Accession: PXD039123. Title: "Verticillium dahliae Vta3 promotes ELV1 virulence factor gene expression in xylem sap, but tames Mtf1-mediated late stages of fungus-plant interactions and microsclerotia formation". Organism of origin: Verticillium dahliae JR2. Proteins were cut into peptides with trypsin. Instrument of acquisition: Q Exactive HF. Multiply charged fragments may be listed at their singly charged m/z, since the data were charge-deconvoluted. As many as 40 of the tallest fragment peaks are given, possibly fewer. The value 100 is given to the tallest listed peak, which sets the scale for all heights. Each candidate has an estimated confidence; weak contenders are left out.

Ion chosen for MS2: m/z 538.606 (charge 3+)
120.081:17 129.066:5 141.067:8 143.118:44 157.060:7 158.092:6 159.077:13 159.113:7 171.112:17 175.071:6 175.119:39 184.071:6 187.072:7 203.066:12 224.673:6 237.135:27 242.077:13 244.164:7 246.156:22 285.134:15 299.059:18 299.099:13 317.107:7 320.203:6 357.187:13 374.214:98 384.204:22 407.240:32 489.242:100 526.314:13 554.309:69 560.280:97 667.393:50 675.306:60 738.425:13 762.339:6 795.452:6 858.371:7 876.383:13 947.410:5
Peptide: AVVHFIAGGSDADQAR
Assignment confidence: 0.99
Formula: C69H108N22O23; Backbone bonds with an ion: 13 of 15; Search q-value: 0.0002; Organism: Verticillium dahliae
Identified fragments: 120.081 [imm F], 129.066 [internal-AG], 143.118 [a2], 158.092 [y1-17], 159.077 [internal-DA-28], 171.112 [b2], 175.071 [internal-SD-28], 175.119 [y1], 187.072 [internal-DA], 203.066 [internal-SD], 237.135 [internal-VH], 246.156 [y2], 285.134 [internal-HF], 317.107 [internal-GGSD], 357.187 [y3-17], 374.214 [y3], 384.204 [internal-VHF], 407.240 [b4], 489.242 [y4], 526.314 [a5], 554.309 [b5], 560.280 [y5], 667.393 [b6], 675.306 [y6], 738.425 [b7], 762.339 [y7], 795.452 [b8], 858.371 [y9-18], 876.383 [y9], 947.410 [y10]